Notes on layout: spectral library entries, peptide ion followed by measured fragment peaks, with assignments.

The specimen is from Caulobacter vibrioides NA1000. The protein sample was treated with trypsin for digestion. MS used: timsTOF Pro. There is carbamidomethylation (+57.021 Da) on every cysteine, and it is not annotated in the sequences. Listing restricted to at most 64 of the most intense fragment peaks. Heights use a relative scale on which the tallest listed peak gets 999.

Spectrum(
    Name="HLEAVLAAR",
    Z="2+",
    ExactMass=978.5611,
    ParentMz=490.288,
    mz_values=np.array([206.13, 223.15, 224.16, 229.13, 243.13, 251.15, 300.15, 314.17, 317.16, 317.19, 326.17, 326.19, 328.19, 336.21, 352.24, 355.23, 362.18, 368.21, 368.24, 380.19, 385.24, 413.24, 413.25, 428.29, 430.29, 431.28, 451.23, 456.28, 468.32, 481.31, 481.79, 484.28, 498.33, 512.34, 522.27, 528.11, 529.34, 529.36, 536.31, 539.32, 543.29, 550.30, 551.30, 553.33, 597.36, 600.38, 601.49, 663.38, 687.40, 711.41, 712.31, 712.40, 729.42, 729.45, 729.47, 734.41, 735.42, 740.42, 801.48, 805.47, 824.49, 842.51, 852.50, 979.57]),
    intensity_values=np.array([12, 133, 12, 11, 14, 59, 46, 53, 14, 124, 15, 11, 17, 14, 17, 16, 193, 14, 15, 40, 25, 87, 64, 19, 35, 15, 32, 21, 14, 14, 15, 28, 20, 11, 12, 13, 90, 19, 15, 14, 11, 38, 62, 13, 17, 310, 11, 13, 14, 30, 13, 77, 999, 21, 12, 16, 19, 13, 11, 27, 13, 496, 33, 431]),
    assignment=["", "a2", "", "y2-NH3", "int LE", "b2", "int EAV", "int LEA", "", "y3", "", "", "", "", "", "", "b3-H2O", "", "", "b3", "", "y8-NH3++", "y4-NH3", "", "", "", "b4", "", "", "", "", "", "", "", "", "", "y5", "", "", "", "", "b5", "", "", "", "y6", "", "b6", "", "y7-H2O", "", "y7-NH3", "y7", "", "", "b7", "", "", "", "b8", "y8-H2O", "y8", "", "prec"]
)
Estimated probability: 99%

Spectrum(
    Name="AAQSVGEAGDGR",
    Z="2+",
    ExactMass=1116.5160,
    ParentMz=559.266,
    mz_values=np.array([223.11, 229.10, 238.10, 310.12, 329.19, 362.11, 368.19, 398.20, 401.09, 404.19, 409.22, 419.07, 439.23, 450.64, 451.11, 458.20, 464.20, 466.21, 467.16, 467.20, 469.65, 475.23, 484.19, 488.23, 489.74, 500.13, 505.63, 506.68, 518.54, 527.08, 528.23, 528.75, 533.16, 536.70, 538.22, 541.71, 542.70, 545.73, 547.16, 549.73, 551.21, 551.27, 604.26, 605.29, 610.20, 645.27, 648.20, 661.26, 661.29, 663.30, 714.32, 760.37, 793.33, 794.36, 847.38, 849.39, 860.36, 866.43, 868.39, 869.40, 894.37, 975.44, 1001.38, 1008.42]),
    intensity_values=np.array([424, 242, 160, 160, 153, 206, 180, 229, 118, 189, 118, 264, 206, 150, 229, 124, 163, 242, 121, 193, 242, 153, 140, 193, 330, 307, 258, 238, 366, 150, 180, 225, 173, 150, 261, 176, 215, 157, 118, 173, 215, 134, 215, 186, 157, 186, 160, 222, 999, 157, 637, 180, 372, 157, 134, 157, 160, 209, 180, 294, 199, 118, 140, 124]),
    assignment=["", "", "", "", "", "", "", "", "", "y4", "", "", "b5-H2O", "", "", "y5-NH3", "", "", "", "", "", "y5", "", "y10++", "", "", "", "", "", "", "", "", "", "", "", "", "", "", "", "", "", "", "y6", "", "", "", "", "", "y7", "", "", "y8", "", "", "y9", "", "", "", "b10-H2O", "", "", "y10", "", ""]
)
Estimated probability: 99%

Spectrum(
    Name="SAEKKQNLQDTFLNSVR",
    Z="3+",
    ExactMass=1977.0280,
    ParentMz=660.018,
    mz_values=np.array([210.03, 248.16, 299.19, 399.20, 424.19, 426.20, 449.18, 475.27, 477.21, 492.05, 514.78, 516.09, 531.28, 532.27, 540.17, 552.80, 557.33, 571.79, 572.31, 573.30, 588.35, 593.65, 599.58, 602.66, 607.32, 612.33, 613.76, 622.31, 628.35, 634.96, 638.93, 649.00, 654.01, 654.33, 654.94, 655.01, 678.84, 683.87, 688.35, 724.40, 735.41, 736.44, 741.43, 762.35, 781.92, 786.40, 798.37, 824.46, 833.32, 836.46, 854.45, 855.46, 901.97, 905.43, 910.48, 911.50, 918.98, 927.47, 929.44, 944.47, 951.49, 987.54, 1079.53, 1978.03]),
    intensity_values=np.array([32, 38, 29, 44, 38, 28, 30, 29, 24, 32, 35, 40, 27, 30, 37, 66, 24, 103, 28, 44, 95, 36, 29, 38, 49, 32, 24, 37, 45, 28, 27, 54, 42, 42, 25, 134, 28, 27, 35, 31, 226, 38, 31, 27, 27, 30, 24, 33, 26, 73, 41, 44, 24, 38, 34, 47, 35, 33, 26, 27, 135, 27, 97, 999]),
    assignment=["", "", "", "", "", "", "", "y4", "", "", "", "", "y9-H2O++", "", "", "", "", "b10++", "", "", "y5", "", "", "", "", "", "", "b11++", "", "", "", "", "prec-H2O+++", "prec-NH3+++", "", "", "", "", "", "", "y6", "", "", "", "y13++", "b7", "", "", "", "y7", "", "", "y15-NH3++", "", "y15++", "", "", "", "", "", "y8", "", "y9", "prec"]
)
Estimated probability: 99%

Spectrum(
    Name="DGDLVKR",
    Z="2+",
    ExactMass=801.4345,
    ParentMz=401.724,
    mz_values=np.array([199.09, 216.10, 228.17, 233.65, 241.13, 243.18, 252.13, 263.18, 269.16, 270.07, 279.14, 285.11, 285.20, 286.14, 286.19, 286.20, 288.08, 291.69, 303.21, 304.70, 337.15, 339.22, 340.70, 341.14, 341.25, 349.20, 355.16, 357.14, 357.21, 373.17, 374.17, 383.20, 385.25, 412.27, 436.22, 460.25, 471.30, 482.27, 497.28, 498.34, 513.24, 515.36, 515.37, 525.35, 555.26, 556.32, 584.32, 595.35, 612.31, 612.37, 614.32, 630.36, 630.39, 643.35, 669.40, 669.40, 670.40, 671.35, 679.37, 687.41, 697.40, 766.41, 784.42, 802.44]),
    intensity_values=np.array([14, 11, 17, 13, 14, 37, 38, 12, 27, 27, 20, 14, 11, 18, 162, 25, 185, 15, 525, 44, 11, 12, 20, 15, 32, 12, 19, 18, 17, 13, 16, 13, 103, 92, 15, 13, 12, 19, 20, 67, 21, 999, 90, 34, 11, 19, 13, 25, 70, 124, 20, 11, 665, 13, 46, 18, 74, 22, 21, 506, 113, 31, 27, 94]),
    assignment=["", "", "int VK", "", "", "", "", "", "", "b3-H2O", "", "", "", "int GDL", "y2-NH3", "", "b3", "", "y2", "", "", "", "", "", "", "", "", "", "", "", "", "", "y3-NH3", "", "", "", "", "", "", "y4-NH3", "", "", "y4", "", "", "", "", "", "", "", "", "", "y5", "", "", "y6-H2O", "", "", "", "y6", "", "", "", "prec"]
)
Estimated probability: 95%

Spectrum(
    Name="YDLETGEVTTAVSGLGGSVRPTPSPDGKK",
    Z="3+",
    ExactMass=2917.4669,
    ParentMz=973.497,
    mz_values=np.array([251.10, 279.09, 332.23, 344.18, 364.19, 392.19, 398.21, 449.21, 459.21, 491.17, 493.23, 521.22, 594.28, 604.25, 622.27, 629.32, 661.28, 679.29, 679.30, 680.30, 691.87, 744.33, 781.34, 790.34, 794.32, 798.42, 808.33, 809.35, 844.10, 869.98, 875.46, 907.40, 958.02, 961.44, 975.51, 990.43, 1000.46, 1008.54, 1091.48, 1149.65, 1382.74, 1552.85, 1639.87, 1738.94, 1809.98, 1911.02, 1942.02, 1943.88, 1946.79, 1946.94, 2000.94, 2012.08, 2111.14, 2240.19, 2297.21, 2398.25, 2527.29, 2641.39, 2641.41, 2756.45, 2856.44, 2900.47, 2918.12, 2922.49]),
    intensity_values=np.array([56, 127, 151, 94, 49, 86, 41, 37, 43, 37, 147, 579, 40, 70, 317, 72, 88, 39, 65, 44, 52, 36, 43, 38, 44, 41, 222, 49, 54, 60, 45, 129, 44, 38, 150, 52, 76, 77, 68, 39, 159, 180, 241, 141, 292, 604, 48, 127, 65, 217, 98, 999, 682, 271, 870, 942, 381, 377, 71, 69, 64, 530, 53, 493]),
    assignment=["a2", "b2", "y3", "int LET", "a3", "b3", "int PDGK", "", "int DLET", "", "a4", "b4", "a5", "", "b5", "", "b6-H2O", "b6", "", "", "y14++", "", "", "", "", "", "b7", "", "", "y18++", "", "b8", "", "", "", "b9-H2O", "", "", "b10-H2O", "", "y14", "y16", "y17", "y18", "y19", "y20", "", "", "", "", "", "y21", "y22", "y23", "y24", "y25", "y26", "", "", "", "", "", "", ""]
)
Estimated probability: 99%